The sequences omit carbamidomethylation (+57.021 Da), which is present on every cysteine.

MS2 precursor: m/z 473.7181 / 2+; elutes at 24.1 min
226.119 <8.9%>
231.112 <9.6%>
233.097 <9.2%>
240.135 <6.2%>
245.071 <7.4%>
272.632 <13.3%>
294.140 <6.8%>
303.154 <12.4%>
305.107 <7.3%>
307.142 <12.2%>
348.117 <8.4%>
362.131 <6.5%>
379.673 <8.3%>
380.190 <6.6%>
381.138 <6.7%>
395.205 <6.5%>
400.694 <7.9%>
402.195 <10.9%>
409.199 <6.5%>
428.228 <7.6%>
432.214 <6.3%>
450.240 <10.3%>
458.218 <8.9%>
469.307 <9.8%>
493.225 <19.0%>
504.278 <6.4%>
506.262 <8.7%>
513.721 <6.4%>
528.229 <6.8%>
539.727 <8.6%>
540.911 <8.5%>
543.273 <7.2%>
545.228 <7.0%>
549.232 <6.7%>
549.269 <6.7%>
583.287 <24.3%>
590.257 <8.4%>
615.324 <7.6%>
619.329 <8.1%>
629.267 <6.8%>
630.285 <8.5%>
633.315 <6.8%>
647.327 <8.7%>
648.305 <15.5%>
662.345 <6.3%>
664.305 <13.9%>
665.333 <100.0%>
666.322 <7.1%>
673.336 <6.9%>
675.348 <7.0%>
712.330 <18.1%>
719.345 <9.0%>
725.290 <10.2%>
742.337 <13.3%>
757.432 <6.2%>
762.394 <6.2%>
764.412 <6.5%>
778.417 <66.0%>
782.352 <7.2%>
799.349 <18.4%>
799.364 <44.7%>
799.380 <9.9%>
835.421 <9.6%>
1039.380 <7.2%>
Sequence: FSEYLCK
Chance of being right: 90%
Calculated monoisotopic mass: 945.4266 Da; Intensity explained: 14%; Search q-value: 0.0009; Organism: Homo sapiens; Order not shown by the fragments: Y4-L5, C6-K7
Labelled peaks:
799.364	y6
583.287	y4
712.330	y5
307.142	y2
782.352	y6-NH3

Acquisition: Taxonomy: Homo sapiens. The sample: material: esophagogastric junction tissue. The peptides result from digestion with trypsin. Instrument = autoflex.